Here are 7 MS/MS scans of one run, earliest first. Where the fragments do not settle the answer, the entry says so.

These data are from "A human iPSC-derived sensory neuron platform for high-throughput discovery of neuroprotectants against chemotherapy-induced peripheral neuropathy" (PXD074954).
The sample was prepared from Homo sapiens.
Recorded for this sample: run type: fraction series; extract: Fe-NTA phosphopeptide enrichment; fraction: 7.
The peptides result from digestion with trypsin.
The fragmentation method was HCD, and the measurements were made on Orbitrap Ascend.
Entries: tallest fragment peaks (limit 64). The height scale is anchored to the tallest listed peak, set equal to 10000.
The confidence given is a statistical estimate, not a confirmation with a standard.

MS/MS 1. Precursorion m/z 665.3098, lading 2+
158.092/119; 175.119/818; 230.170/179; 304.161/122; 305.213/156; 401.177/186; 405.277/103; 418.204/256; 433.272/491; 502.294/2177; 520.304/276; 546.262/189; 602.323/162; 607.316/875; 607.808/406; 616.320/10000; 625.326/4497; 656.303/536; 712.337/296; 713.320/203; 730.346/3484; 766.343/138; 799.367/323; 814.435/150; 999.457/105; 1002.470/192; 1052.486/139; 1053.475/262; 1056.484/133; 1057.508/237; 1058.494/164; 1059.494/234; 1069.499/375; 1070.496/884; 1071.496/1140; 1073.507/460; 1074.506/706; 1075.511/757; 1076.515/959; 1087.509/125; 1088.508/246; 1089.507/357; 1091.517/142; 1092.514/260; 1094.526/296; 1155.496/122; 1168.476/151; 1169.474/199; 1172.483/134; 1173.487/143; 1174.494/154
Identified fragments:
- 175.119: y1 +R
- 304.161: y2 +E
- 418.204: y3 +N
- 546.262: y4 +Q
- 730.346: y6 +PS
- 433.272: b1 +(tmtpro)-Q
- 1155.496: b7
- 158.092: y1-NH3
- 401.177: y3-NH3
- 712.337: y6-H2O
- 713.320: y6-NH3
- 799.367: y7-H3PO4
- 502.294: b2-H3PO4
- 766.343: b4-H2O
- 814.435: b5-H3PO4
- 405.277: a1
- 616.320: prec-H3PO4++
- 656.303: prec-H2O++
- 305.213: intact tag
Assignment: (tmtpro)-QS(ph)PSQNER 0.99
Modified residues: a TMTpro tag on the N-terminus and phosphorylation on S2 | Molecular formula: C44[13C]7H86N15[15N]2O22P | Monoisotopic mass: 1328.6046 Da | Mass error: +0.3 ppm | Bond coverage: 6 of 7 | Protein match: Adenomatous polyposis coli protein (APC, P25054) | Precursor neutral mass: 1328.605 Da

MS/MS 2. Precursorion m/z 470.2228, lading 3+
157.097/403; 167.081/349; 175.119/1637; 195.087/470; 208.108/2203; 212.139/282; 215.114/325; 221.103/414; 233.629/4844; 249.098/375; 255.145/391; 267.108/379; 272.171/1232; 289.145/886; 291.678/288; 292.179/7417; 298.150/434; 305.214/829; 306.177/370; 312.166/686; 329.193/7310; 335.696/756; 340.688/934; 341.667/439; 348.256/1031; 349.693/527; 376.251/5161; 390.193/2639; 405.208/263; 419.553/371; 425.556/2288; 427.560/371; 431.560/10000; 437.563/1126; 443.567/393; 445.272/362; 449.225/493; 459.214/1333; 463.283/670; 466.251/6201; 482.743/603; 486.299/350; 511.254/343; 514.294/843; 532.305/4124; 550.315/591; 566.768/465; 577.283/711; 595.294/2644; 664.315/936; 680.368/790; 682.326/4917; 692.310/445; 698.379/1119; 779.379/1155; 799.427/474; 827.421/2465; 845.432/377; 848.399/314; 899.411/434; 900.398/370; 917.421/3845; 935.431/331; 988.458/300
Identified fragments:
- 175.119: y1 +R
- 272.171: y2 +P
- 329.193: y3 +G
- 466.251: y4 +H
- 233.629: y4++
- 595.294: y5 +E
- 298.150: y5++
- 682.326: y6 +S
- 341.667: y6++
- 779.379: y7 +P
- 390.193: y7++
- 376.251: b1 +(tmtpro)-A
- 463.283: b2 +S
- 255.145: y2-NH3
- 312.166: y3-NH3
- 449.225: y4-NH3
- 577.283: y5-H2O
- 289.145: y5-H2O++
- 664.315: y6-H2O
- 848.399: y8-H3PO4
- 935.431: y9-H3PO4
- 445.272: b2-H2O
- 532.305: b3-H3PO4
- 845.432: b6-H3PO4
- 348.256: a1
- 437.563: prec-H3PO4+++
- 195.087: internal HG
- 249.098: internal EH-H2O
- 267.108: internal EH
- 305.214: intact tag
Assignment: (tmtpro)-ASS(ph)PSEHGPR 0.98
Modified residues: a TMTpro tag on the N-terminus and phosphorylation on S3 | Molecular formula: C49[13C]7H91N16[15N]2O22P | Monoisotopic mass: 1407.6468 Da | Mass error: -0.2 ppm | Bond coverage: 9 of 9 | Protein match: Three-prime repair exonuclease 1 (TREX1, Q9NSU2) | Precursor neutral mass: 1407.647 Da

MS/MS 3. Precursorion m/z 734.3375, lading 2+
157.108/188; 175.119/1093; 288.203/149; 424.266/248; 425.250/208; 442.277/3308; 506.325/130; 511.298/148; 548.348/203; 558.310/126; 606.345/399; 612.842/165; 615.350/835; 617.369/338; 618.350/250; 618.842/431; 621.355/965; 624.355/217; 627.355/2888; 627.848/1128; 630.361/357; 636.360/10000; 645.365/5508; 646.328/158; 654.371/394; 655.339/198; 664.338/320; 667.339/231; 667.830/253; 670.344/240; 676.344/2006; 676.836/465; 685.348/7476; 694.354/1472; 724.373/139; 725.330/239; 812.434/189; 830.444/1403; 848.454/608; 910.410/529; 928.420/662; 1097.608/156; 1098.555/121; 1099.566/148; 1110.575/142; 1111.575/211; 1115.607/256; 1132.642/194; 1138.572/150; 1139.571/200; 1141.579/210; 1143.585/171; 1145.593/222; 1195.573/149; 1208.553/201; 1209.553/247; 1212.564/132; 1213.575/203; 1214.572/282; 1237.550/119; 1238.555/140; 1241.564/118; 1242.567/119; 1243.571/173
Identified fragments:
- 175.119: y1 +R
- 288.203: y2 +L
- 442.277: y4 +PG
- 548.348: b2 +(tmtpro)-SR
- 157.108: y1-H2O
- 424.266: y4-H2O
- 425.250: y4-NH3
- 511.298: y5-H3PO4
- 617.369: b3-H2O
- 618.350: b3-NH3
- 928.420: b6-H3PO4
- 1195.573: b9-H3PO4
- 685.348: prec-H3PO4++
- 725.330: prec-H2O++
Assignment: (tmtpro)-SRSGS(ph)S(ph)PGLR 0.50; (tmtpro)-SRS(ph)GSS(ph)PGLR 0.40; (tmtpro)-S(ph)RSGSS(ph)PGLR 0.05
Localization is not certain.
Protein match: Serine/arginine repetitive matrix protein 2 (SRRM2, Q9UQ35) | Precursor neutral mass: 1466.660 Da

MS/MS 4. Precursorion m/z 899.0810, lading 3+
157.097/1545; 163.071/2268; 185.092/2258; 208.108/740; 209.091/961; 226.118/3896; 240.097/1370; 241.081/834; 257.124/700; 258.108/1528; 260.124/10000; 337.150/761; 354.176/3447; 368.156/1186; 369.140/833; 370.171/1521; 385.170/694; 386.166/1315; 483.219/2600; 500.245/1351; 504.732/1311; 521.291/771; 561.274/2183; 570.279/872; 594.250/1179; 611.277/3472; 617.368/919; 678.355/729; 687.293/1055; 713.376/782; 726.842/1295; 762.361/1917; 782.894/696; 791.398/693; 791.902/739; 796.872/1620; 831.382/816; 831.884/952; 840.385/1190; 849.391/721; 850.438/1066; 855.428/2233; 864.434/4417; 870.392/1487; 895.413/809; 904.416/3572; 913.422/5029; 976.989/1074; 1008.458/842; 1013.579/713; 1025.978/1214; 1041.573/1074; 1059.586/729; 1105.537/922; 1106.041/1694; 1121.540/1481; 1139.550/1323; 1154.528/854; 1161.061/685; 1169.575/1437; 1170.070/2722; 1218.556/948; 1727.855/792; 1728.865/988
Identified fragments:
- 163.071: y2 +SG
- 260.124: y3 +P
- 870.392: y8
- 1139.550: b7
- 570.279: b7++
- 726.842: b10++ +PSE
- 762.361: b11++ +A
- 849.391: b13++ +SS
- 913.422: b14++ +Q
- 1025.978: b16++ +PQ
- 1154.528: b18++ +QE
- 1218.556: b19++ +Q
- 370.171: y4-H2O
- 617.368: b3-H3PO4
- 1008.458: b6-H2O
- 504.732: b6-H2O++
- 1041.573: b7-H3PO4
- 1121.540: b7-H2O
- 521.291: b7-H3PO4++
- 561.274: b7-H2O++
- 713.376: b11-H3PO4++
- 796.872: b12-H2O++
- 840.385: b13-H2O++
- 1727.855: b14-H3PO4
- 864.434: b14-H3PO4++
- 904.416: b14-H2O++
- 976.989: b16-H3PO4++
- 1105.537: b18-H3PO4++
- 1169.575: b19-H3PO4++
- 157.097: internal PS-CO
- 185.092: internal PS
- 226.118: internal QP
- 240.097: internal QE-H2O
- 257.124: internal QQ
- 258.108: internal QE
- 354.176: internal QPQ
- 368.156: internal QQE-H2O
- 385.170: internal PSEA
- 386.166: internal QQE
- 483.219: internal PQQE
- 611.277: internal PQQEQ
- 1106.041: b18-H3PO4++ M+1
- 1170.070: b19-H3PO4++ M+1
- 1728.865: b14-H3PO4 M+1
Assignment: (tmtpro)-SRS(ph)SHSLPSEASSQPQQEQPSG 0.40; (tmtpro)-S(ph)RSSHSLPSEASSQPQQEQPSG 0.35; (tmtpro)-SRSS(ph)HSLPSEASSQPQQEQPSG 0.10; something unlisted 0.15
Localization is not certain.
Protein match: Isoform 2 of Synaptojanin-1 (SYNJ1, O43426-2) | Precursor neutral mass: 2694.221 Da

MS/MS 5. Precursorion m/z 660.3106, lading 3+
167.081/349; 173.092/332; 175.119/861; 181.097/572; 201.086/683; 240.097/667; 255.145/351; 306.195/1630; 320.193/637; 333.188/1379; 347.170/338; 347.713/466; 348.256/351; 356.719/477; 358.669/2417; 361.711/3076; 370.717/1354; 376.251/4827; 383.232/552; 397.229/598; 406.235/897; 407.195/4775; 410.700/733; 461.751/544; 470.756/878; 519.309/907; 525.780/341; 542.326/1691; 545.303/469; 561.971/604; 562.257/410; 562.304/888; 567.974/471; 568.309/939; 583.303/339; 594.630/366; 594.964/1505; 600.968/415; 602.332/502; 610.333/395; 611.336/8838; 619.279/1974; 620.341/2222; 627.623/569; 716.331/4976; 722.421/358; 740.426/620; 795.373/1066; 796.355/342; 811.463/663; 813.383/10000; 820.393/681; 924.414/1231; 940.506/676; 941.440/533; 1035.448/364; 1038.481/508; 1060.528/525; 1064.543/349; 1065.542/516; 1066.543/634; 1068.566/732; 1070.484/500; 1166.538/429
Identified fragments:
- 175.119: y1 +R
- 333.188: y3 +SA
- 562.257: y6 +GGD
- 619.279: y7 +G
- 716.331: y8 +P
- 358.669: y8++
- 813.383: y9 +P
- 407.195: y9++
- 941.440: y10 +Q
- 1070.484: y11 +E
- 376.251: b1 +(tmtpro)-A
- 1038.481: b7
- 1166.538: b8 +Q
- 795.373: y9-H2O
- 796.355: y9-NH3
- 924.414: y10-NH3
- 542.326: b3-H3PO4
- 740.426: b5-H3PO4
- 820.393: b5-H2O
- 811.463: b6-H3PO4
- 940.506: b7-H3PO4
- 1068.566: b8-H3PO4
- 348.256: a1
- 173.092: internal TA
- 201.086: internal AE
Assignment: (tmtpro)-APS(ph)PTAEQPPGGGDSAR 0.99
Modified residues: a TMTpro tag on the N-terminus and phosphorylation on S3 | Molecular formula: C73[13C]7H129N22[15N]2O32P | Monoisotopic mass: 1977.9118 Da | Mass error: -0.9 ppm | Bond coverage: 9 of 16 | Protein match: NGFI-A-binding protein 2 (NAB2, Q15742) | Precursor neutral mass: 1977.910 Da

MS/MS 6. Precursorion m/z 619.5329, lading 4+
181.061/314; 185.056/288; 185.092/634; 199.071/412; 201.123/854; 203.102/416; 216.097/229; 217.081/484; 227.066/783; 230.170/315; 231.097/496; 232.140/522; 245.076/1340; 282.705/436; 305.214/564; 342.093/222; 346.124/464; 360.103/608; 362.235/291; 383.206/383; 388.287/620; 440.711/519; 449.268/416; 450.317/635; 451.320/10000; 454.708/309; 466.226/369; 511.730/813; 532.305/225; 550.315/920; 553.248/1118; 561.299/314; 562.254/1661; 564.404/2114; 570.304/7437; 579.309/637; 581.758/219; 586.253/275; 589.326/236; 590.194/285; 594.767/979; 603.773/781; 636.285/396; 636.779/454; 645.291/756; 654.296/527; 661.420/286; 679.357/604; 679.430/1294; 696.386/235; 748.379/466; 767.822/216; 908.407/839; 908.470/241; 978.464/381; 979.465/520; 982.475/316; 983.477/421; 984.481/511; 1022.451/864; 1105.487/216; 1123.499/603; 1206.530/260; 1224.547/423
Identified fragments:
- 451.320: y1 +K(tmtpro)
- 564.404: y2 +L
- 282.705: y2++
- 679.430: y3 +D
- 362.235: b1 +(tmtpro)-G
- 449.268: b2 +S
- 550.315: b3 +T
- 679.357: b4 +E
- 661.420: y3-H2O
- 532.305: b3-H2O
- 748.379: b5-H3PO4
- 908.407: b6-H3PO4
- 1022.451: b7-H3PO4
- 1123.499: b8-H3PO4
- 1224.547: b9-H3PO4
- 342.093: internal DED-H2O
- 346.124: internal TED
- 360.103: internal DED
- 305.214: intact tag
Assignment: (tmtpro)-GSTES(ph)C(cam)NTTTEDEDLK(tmtpro) 0.99
Modified residues: a TMTpro tag on the N-terminus, phosphorylation on S5, carbamidomethylation on C6 and a TMTpro tag on K16 | Molecular formula: C84[13C]14H162N21[15N]4O44PS | Monoisotopic mass: 2474.1017 Da | Mass error: +0.3 ppm | Bond coverage: 7 of 15 | Protein match: Calcium/calmodulin-dependent protein kinase type II subunit gamma (CAMK2G, Q13555) | Precursor neutral mass: 2474.102 Da

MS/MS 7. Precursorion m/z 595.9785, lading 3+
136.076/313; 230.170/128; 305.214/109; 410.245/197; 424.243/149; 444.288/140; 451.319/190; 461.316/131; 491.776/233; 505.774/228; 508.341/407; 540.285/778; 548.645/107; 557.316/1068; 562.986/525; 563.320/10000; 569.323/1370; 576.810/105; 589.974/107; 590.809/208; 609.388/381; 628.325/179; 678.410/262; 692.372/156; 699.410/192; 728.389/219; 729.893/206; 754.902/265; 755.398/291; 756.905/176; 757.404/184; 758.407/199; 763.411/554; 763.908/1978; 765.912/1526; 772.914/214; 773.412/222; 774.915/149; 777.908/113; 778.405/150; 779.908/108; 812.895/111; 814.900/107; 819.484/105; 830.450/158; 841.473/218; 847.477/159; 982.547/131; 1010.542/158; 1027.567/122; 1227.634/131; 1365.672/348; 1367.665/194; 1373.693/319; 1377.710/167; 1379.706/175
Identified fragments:
- 451.319: y1 +K(tmtpro)
- 508.341: y2 +G
- 609.388: y3 +T
- 461.316: b1 +(tmtpro)-R
- 847.477: b5
- 424.243: b5++
- 1010.542: b6 +Y
- 505.774: b6++
- 678.410: y4-H3PO4
- 841.473: y5-H3PO4
- 1227.634: y9-H3PO4
- 699.410: b4-NH3
- 830.450: b5-NH3
- 540.285: b7-H3PO4++
- 590.809: b8-H3PO4++
- 819.484: a5
- 982.547: a6
- 563.320: prec-H3PO4+++
- 589.974: prec-H2O+++
- 136.076: Imm-Y
- 305.214: intact tag
Assignment: (tmtpro)-RPASMYS(ph)TGK(tmtpro) 0.99
Modified residues: a TMTpro tag on the N-terminus, phosphorylation on S7 and a TMTpro tag on K10 | Molecular formula: C62[13C]14H127N16[15N]4O24PS | Monoisotopic mass: 1784.9142 Da | Mass error: -0.3 ppm | Bond coverage: 6 of 9 | Protein match: Tripartite motif-containing protein 2 (TRIM2, Q9C040) | Precursor neutral mass: 1784.914 Da